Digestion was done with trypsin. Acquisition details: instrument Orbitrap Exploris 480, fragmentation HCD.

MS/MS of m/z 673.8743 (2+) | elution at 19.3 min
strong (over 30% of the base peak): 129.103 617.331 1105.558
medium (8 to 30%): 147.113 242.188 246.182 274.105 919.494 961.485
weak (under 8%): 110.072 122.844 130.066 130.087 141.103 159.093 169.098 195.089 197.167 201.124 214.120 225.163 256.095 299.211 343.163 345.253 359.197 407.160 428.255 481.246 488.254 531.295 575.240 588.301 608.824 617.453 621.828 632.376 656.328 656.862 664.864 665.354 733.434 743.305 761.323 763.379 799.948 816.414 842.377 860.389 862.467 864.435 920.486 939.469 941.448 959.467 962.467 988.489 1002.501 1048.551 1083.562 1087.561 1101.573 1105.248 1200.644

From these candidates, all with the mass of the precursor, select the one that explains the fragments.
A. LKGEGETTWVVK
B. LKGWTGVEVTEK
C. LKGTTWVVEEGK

Answer: A

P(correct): 0.99
Assigned peaks: 129.10 [y1-H2O]; 130.09 [y1-NH3]; 147.11 [y1]; 159.09 [immonium W]; 225.16 [b2-NH3]; 242.19 [b2]; 246.18 [y2]; 299.21 [b3]; 345.25 [y3]; 428.26 [b4]; 488.25 [int(TTWV)]; 608.82 [y11-NH3++]; 617.33 [y11++]; 632.38 [y5]; 664.86 [parent-H2O++]; 665.35 [parent-NH3++]; 733.43 [y6]; 816.41 [b8]; 862.47 [y7]; 919.49 [y8]; 1002.50 [b9]; 1048.55 [y9]; 1083.56 [b10-H2O]; 1087.56 [y10-H2O]; 1101.57 [b10]; 1105.56 [y10]; 1200.64 [b11]